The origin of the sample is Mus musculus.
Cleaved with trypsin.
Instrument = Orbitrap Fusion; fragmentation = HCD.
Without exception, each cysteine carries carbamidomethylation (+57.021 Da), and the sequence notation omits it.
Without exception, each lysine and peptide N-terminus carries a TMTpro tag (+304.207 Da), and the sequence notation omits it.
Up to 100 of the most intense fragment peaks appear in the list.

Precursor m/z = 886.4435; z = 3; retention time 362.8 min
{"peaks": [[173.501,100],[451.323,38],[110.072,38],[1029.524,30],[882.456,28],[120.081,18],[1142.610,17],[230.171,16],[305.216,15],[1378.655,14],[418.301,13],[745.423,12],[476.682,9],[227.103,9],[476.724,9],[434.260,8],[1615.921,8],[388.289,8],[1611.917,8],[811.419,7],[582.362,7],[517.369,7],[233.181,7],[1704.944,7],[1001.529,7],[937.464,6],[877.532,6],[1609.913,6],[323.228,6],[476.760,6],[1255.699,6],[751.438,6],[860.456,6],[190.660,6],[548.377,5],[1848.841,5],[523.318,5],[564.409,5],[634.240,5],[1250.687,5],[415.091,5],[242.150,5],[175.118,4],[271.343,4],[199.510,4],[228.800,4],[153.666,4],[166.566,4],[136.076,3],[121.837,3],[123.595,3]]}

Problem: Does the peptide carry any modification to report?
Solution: None.

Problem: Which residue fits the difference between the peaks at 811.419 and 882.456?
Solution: Taking the difference yields 71.037, in agreement with alanine (A), residue mass 71.037.

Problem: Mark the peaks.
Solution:
m/z 451.323: y1
m/z 582.362: y2
m/z 745.423: y3
m/z 860.456: y4
m/z 1378.655: y8
m/z 434.260: b1
m/z 811.419: b4
m/z 882.456: b5
m/z 1029.524: b6
m/z 1142.610: b7
m/z 1001.529: a6
m/z 634.240: int PEEYD
m/z 110.072: imm(H)
m/z 120.081: imm(F)
m/z 136.076: imm(Y)
m/z 305.216: tag ion

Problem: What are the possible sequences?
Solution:
  EEFTAFLHPEEYDYMK (99%)

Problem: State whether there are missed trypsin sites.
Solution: There are none.

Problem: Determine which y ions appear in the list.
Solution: y1, y2, y3, y4 and y8.